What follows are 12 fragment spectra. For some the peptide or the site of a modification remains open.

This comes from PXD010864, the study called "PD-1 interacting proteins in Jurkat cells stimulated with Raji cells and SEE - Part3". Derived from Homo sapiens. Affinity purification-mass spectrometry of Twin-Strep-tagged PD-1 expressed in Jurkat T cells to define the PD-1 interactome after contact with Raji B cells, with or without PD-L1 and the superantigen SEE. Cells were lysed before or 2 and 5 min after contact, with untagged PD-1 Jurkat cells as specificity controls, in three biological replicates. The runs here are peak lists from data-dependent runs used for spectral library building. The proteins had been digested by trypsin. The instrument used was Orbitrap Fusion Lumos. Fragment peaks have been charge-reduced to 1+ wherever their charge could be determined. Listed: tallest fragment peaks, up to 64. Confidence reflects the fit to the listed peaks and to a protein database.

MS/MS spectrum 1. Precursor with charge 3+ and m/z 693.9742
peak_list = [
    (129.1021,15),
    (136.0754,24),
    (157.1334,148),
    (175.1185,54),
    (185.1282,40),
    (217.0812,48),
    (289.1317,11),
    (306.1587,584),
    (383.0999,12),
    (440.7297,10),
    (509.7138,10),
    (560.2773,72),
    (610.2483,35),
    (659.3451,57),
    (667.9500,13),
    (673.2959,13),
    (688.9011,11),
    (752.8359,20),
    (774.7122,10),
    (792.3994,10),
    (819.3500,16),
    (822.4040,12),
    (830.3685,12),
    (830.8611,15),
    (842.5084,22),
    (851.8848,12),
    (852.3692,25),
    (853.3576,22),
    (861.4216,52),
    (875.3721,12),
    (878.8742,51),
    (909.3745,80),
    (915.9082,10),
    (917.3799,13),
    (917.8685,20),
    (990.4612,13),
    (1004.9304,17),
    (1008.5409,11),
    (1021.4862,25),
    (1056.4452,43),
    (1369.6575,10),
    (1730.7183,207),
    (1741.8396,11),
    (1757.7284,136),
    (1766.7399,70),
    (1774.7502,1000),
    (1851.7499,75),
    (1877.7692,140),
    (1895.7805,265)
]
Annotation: 175.1185 y1 +R | 306.1587 y2 +M | 861.4216 y7 | 990.4612 y8 +E | 1369.6575 y11 +KNH | 819.3500 y13++ +E[Cation:Ca]T | 1766.7399 y14 +E | 1895.7805 y15 +E | 1004.9304 y16++ +L | 185.1282 b2 +AL | 610.2483 b10++ | 830.3685 b14++ | 1774.7502 b15 +D | 289.1317 y2-NH3 | 1877.7692 y15-H2O | 1757.7284 b15-NH3 | 878.8742 b15-H2O++ | 157.1334 a2
Top hit: ALEEETKNHEAQIQDMR with a calcium ion in place of two protons (+37.947 Da) (unlocalised) (90%)

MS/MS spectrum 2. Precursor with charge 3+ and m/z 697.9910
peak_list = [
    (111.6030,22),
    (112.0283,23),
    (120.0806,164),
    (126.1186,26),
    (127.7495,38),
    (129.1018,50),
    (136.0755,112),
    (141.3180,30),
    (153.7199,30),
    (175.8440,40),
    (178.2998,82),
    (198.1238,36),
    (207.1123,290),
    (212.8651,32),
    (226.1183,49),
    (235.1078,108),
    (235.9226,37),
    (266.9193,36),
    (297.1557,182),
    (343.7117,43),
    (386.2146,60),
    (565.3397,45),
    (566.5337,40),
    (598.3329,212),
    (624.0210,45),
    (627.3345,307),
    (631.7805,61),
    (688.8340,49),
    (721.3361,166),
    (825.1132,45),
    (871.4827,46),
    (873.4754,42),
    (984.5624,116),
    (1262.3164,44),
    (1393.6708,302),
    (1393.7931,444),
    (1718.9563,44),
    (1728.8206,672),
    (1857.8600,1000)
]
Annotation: none
Top hit: none found

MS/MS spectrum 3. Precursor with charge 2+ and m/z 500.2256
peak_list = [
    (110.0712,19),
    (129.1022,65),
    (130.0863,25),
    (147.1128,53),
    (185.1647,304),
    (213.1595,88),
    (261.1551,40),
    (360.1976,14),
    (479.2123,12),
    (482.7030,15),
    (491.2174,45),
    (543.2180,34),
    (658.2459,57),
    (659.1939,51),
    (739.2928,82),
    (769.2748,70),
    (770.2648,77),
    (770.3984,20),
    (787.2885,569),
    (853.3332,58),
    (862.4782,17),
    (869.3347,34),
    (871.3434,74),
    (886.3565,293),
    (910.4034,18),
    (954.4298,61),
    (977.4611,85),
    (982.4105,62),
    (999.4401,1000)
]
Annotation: 147.1128 y1 +K | 261.1551 y2 +N | 658.2459 y5 +D[Cation:Na]ME | 787.2885 y6 +E | 886.3565 y7 +V | 213.1595 b2 +LV | 479.2123 b4 +ED[Cation:Na] | 739.2928 b6 +ME | 853.3332 b7 +N | 129.1022 y1-H2O | 130.0863 y1-NH3 | 769.2748 y6-H2O | 770.2648 y6-NH3 | 869.3347 y7-NH3 | 185.1647 a2 | 491.2174 parent-H2O++ | 999.4401 parent
Top hit: LVEDMENK plus a sodium ion in place of a proton (+21.982 Da), site not determined (90%)

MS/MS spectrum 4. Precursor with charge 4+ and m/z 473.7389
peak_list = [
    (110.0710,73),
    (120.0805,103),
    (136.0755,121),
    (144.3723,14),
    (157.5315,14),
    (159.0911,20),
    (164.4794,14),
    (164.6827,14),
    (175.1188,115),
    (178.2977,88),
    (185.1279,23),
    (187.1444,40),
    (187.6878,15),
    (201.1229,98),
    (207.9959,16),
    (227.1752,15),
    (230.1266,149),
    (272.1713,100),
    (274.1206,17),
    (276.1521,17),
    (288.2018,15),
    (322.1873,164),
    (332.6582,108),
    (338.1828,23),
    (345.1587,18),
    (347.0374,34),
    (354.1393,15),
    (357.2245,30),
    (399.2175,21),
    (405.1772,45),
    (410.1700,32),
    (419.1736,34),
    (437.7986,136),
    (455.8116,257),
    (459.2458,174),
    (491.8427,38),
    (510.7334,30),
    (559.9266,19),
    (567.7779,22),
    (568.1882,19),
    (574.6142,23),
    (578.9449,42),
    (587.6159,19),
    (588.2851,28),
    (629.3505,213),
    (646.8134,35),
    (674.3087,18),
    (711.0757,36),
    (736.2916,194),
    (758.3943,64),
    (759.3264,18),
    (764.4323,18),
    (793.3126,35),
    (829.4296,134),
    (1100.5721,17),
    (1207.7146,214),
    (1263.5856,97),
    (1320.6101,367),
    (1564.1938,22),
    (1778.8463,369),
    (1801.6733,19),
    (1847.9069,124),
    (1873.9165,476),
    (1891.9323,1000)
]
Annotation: 175.1188 y1 +R | 322.1873 y2 +F | 459.2458 y3 +H | 230.1266 y3++ | 629.3505 y5 +GL | 758.3943 y6 +E | 829.4296 y7 +A | 574.6142 y15+++ | 1778.8463 y16 +G | 736.2916 b7 | 1263.5856 b12 | 1320.6101 b13 +G | 1891.9323 parent | 110.0710 immonium H | 120.0805 immonium F
Top hit: IGGVQQDTILAEGLHFR + a calcium ion in place of two protons (+37.947 Da) (site open) (90%)

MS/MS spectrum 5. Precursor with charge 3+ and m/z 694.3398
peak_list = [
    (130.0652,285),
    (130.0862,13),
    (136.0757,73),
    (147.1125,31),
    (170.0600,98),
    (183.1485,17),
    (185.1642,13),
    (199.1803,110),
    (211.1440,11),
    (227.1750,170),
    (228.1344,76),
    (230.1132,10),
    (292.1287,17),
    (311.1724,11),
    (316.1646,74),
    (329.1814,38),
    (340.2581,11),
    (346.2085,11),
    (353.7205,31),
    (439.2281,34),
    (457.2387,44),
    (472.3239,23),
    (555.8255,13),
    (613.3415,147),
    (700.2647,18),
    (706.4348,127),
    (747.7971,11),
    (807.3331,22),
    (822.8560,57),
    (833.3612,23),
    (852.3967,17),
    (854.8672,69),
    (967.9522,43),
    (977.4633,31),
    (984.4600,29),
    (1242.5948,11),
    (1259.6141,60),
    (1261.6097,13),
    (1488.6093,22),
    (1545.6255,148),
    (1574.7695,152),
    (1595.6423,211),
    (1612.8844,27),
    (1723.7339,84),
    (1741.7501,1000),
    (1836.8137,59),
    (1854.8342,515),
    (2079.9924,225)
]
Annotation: 147.1125 y1 +K | 1488.6093 y13 | 1545.6255 y14 +G | 822.8560 y15++ +V | 1741.7501 y16 +P | 1854.8342 y17 +L | 984.4600 y18++ +I | 227.1750 b2 +LI | 340.2581 b3 +L | 130.0862 y1-NH3 | 1723.7339 y16-H2O | 1836.8137 y17-H2O | 199.1803 a2 | 183.1485 int(LP-CO) | 211.1440 int(LP) | 292.1287 int(QY) | 136.0757 immonium Y
Top hit: LILPVGPAGGNQMLEQYDK plus a calcium ion in place of two protons (+37.947 Da), site not determined (40%)

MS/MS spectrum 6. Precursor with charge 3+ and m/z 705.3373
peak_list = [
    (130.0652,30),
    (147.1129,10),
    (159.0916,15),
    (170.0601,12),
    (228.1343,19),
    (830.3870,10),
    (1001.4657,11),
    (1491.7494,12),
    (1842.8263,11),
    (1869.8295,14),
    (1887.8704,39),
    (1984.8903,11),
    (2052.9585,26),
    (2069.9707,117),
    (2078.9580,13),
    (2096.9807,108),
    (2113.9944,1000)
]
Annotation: none
Top hit: no reliable match

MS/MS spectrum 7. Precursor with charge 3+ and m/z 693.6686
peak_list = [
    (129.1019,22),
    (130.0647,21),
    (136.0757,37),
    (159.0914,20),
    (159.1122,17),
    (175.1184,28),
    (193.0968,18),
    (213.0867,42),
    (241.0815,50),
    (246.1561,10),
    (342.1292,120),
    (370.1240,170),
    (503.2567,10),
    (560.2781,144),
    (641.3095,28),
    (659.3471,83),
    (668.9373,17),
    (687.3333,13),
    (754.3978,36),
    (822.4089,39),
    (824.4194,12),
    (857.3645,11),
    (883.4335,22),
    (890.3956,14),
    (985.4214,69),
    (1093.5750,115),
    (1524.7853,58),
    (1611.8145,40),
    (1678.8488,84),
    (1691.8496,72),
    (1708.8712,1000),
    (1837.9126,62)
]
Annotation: 175.1184 y1 +R | 641.3095 y5 | 754.3978 y6 +L | 883.4335 y7 +E | 1093.5750 y9 +PL | 857.3645 b8 | 985.4214 b9 +Q | 687.3333 parent-H2O+++
Top hit: M[Oxidation]DEPSPLAQPLELNQHSR with an M+1 precursor (80%)

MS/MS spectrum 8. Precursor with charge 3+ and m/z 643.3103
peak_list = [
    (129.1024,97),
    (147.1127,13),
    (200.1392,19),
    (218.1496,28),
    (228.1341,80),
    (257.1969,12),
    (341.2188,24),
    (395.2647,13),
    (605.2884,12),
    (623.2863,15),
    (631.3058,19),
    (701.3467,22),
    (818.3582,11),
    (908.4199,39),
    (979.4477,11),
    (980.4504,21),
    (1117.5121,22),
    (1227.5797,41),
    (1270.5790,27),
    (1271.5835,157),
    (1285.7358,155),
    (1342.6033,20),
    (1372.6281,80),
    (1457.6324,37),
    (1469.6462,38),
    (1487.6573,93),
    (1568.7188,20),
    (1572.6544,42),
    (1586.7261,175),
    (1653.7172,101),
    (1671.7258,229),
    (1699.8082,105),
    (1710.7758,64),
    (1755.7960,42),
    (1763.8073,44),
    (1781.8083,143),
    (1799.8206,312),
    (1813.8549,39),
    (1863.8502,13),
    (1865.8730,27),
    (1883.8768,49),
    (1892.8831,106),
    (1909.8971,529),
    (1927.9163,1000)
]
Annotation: 147.1127 y1 +K | 218.1496 y2 +A | 1227.5797 y11 | 1342.6033 y12 +D | 1457.6324 y13 +D | 1572.6544 y14 +D | 1671.7258 y15 +V | 1799.8206 y16 +K | 257.1969 b2 +KK | 129.1024 b2++ | 701.3467 b6 | 1710.7758 b15 | 1781.8083 b16 +A | 200.1392 y2-H2O | 605.2884 y11-H2O++ | 1653.7172 y15-H2O | 1763.8073 b16-H2O | 1927.9163 parent
Top hit: KKVDDDLGTIESLEEAK plus a calcium ion in place of two protons (+37.947 Da), site not determined (90%)

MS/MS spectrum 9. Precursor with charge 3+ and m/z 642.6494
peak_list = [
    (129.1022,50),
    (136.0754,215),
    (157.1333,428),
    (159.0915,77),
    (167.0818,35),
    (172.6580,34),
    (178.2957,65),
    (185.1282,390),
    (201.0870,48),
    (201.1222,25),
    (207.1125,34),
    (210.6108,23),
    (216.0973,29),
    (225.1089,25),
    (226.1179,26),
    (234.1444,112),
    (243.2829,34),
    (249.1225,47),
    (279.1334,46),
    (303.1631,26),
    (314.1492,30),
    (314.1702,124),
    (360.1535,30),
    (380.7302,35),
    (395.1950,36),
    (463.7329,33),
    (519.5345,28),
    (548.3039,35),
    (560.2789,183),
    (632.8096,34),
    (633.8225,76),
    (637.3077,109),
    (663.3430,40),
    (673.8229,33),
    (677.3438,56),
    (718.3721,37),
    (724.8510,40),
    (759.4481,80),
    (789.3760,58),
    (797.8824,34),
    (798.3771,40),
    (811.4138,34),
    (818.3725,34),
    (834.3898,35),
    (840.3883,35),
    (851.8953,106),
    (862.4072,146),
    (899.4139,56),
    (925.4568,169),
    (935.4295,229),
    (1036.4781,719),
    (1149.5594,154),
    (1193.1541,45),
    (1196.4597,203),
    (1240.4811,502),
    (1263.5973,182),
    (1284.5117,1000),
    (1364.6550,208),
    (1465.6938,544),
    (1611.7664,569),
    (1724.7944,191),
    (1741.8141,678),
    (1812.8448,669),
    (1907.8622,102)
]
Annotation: 234.1444 y2 +SK | 548.3039 y4 +EK[Carbamidomethyl] | 677.3438 y5 +E | 935.4295 y7 +EE | 1036.4781 y8 +T | 1149.5594 y9 +L | 1263.5973 y10 +N | 1364.6550 y11 +T | 1465.6938 y12 +T | 1741.8141 y14 +EF | 1812.8448 y15 +A | 185.1282 b2 +IA | 314.1702 b3 +E | 129.1022 y1-H2O | 673.8229 y11-H2O++ | 797.8824 y13-H2O++ | 798.3771 y13-NH3++ | 1724.7944 y14-NH3 | 862.4072 y14-H2O++ | 157.1333 a2 | 201.0870 int(AE) | 216.0973 int(TN) | 249.1225 int(FT)
Top hit: IAEFTTNLTEEEEK[Carbamidomethyl]SK (45%) or IAEFTTNLTEEEE[Carbamidomethyl]KSK (30%)
The doubt is over which residue is modified.

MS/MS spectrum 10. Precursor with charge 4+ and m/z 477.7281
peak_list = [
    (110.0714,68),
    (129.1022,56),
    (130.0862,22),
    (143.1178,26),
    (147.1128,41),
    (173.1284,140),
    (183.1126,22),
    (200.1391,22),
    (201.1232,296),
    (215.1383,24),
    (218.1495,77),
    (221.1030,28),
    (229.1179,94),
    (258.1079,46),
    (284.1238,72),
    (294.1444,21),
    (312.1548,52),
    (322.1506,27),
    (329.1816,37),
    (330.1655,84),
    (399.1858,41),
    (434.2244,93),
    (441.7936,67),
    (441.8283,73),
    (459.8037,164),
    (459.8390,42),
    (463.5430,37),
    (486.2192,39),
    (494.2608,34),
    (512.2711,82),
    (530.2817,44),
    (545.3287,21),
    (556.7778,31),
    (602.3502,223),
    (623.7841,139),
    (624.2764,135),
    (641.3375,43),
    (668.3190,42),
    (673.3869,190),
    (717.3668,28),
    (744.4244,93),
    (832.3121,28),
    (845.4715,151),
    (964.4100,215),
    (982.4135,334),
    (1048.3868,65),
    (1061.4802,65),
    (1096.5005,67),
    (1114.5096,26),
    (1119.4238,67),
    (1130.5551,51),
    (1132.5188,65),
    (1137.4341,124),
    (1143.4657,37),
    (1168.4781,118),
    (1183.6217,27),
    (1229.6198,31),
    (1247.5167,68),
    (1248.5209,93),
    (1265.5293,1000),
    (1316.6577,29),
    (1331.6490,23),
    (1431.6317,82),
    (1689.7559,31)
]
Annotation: 147.1128 y1 +K | 218.1495 y2 +A | 434.2244 y4 +SE | 1168.4781 y11 | 1265.5293 y12 +P | 201.1232 b2 +TV | 330.1655 b3 +E | 530.2817 b5 +LS | 1061.4802 b10 | 1132.5188 b11 +A | 129.1022 y1-H2O | 130.0862 y1-NH3 | 200.1391 y2-H2O | 329.1816 y3-H2O | 1247.5167 y12-H2O | 1689.7559 y16-H2O | 183.1126 b2-H2O | 312.1548 b3-H2O | 512.2711 b5-H2O | 1114.5096 b11-H2O | 173.1284 a2 | 229.1179 int(VE) | 1248.5209 y12-H2O 13C
Top hit: TVELSIPADPANLDSEAK, carrying a calcium ion in place of two protons (+37.947 Da) at an undetermined site (90%)

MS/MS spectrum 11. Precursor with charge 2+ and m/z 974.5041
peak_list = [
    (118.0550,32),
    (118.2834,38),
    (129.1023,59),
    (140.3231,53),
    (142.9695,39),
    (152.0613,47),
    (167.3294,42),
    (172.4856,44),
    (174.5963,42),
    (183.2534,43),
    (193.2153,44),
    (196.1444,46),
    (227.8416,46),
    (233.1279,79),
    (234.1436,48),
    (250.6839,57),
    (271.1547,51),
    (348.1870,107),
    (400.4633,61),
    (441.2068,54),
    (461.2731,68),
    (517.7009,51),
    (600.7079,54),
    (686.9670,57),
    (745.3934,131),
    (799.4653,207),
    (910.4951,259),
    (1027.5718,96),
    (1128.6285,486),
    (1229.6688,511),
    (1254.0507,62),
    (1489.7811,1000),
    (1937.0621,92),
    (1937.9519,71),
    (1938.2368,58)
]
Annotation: 234.1436 y2 +SK | 348.1870 y3 +N | 461.2731 y4 +I | 799.4653 y7 +PQI | 1027.5718 y9 +VT[Formyl] | 1128.6285 y10 +T | 1229.6688 y11 +T | 1489.7811 y13 +PY | 745.3934 y13++ | 129.1023 y1-H2O | 910.4951 y8-H2O | 441.2068 b5-H2O
Top hit: LSGSNPYTTVT[Formyl]PQIINSK (40%)

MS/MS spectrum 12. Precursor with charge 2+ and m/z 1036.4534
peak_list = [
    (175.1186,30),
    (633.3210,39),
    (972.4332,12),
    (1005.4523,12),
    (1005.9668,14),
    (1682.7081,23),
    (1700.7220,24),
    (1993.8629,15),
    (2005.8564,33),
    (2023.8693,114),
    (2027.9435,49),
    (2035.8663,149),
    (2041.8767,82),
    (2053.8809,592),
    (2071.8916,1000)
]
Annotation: 175.1186 y1 +R | 633.3210 y5 | 1005.4523 y8 +QED | 1700.7220 y14 | 1682.7081 y14-H2O | 2071.8916 parent
Top hit: ELESQISELQEDLESER, carrying a calcium ion in place of two protons (+37.947 Da) at an undetermined site (40%)